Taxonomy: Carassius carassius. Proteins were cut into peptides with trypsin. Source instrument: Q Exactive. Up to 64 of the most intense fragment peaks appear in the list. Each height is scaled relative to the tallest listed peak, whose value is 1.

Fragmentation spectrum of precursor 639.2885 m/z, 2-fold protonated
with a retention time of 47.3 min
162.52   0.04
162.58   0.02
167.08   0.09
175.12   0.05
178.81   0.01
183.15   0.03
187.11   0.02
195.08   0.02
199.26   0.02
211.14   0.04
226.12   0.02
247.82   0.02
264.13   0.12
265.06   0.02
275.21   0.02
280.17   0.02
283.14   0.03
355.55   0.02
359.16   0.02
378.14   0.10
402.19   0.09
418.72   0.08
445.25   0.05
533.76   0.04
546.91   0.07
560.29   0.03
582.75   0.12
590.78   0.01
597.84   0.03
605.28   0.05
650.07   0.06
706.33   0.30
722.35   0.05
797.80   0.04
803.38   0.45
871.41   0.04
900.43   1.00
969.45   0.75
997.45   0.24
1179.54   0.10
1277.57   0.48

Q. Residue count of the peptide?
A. Length: 12 residues.

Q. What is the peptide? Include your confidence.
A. LPS[Phospho]PPTC[Carbamidomethyl]GAAAR (99%)

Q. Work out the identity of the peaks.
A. 175.12 -> y1 | 445.25 -> y5 | 605.28 -> y6 | 706.33 -> y7 | 803.38 -> y8 | 402.19 -> y8++ | 900.43 -> y9 | 582.75 -> y11++ | 211.14 -> b2 | 378.14 -> b3 | 969.45 -> y10-H3PO4 | 533.76 -> y11-H3PO4++ | 280.17 -> b3-H3PO4 | 183.15 -> a2 | 1277.57 -> prec | 265.06 -> int(PS[Phospho])

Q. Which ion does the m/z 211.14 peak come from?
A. It is b2 at m/z 211.14: the first 2 residues (LP), charge 1+.

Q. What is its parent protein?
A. Brefeldin A-inhibited guanine nucleotide-exchange protein 3 isoform X1 (arfgef3, A0A6P6L9V7, Carassius auratus), residues 544 to 555.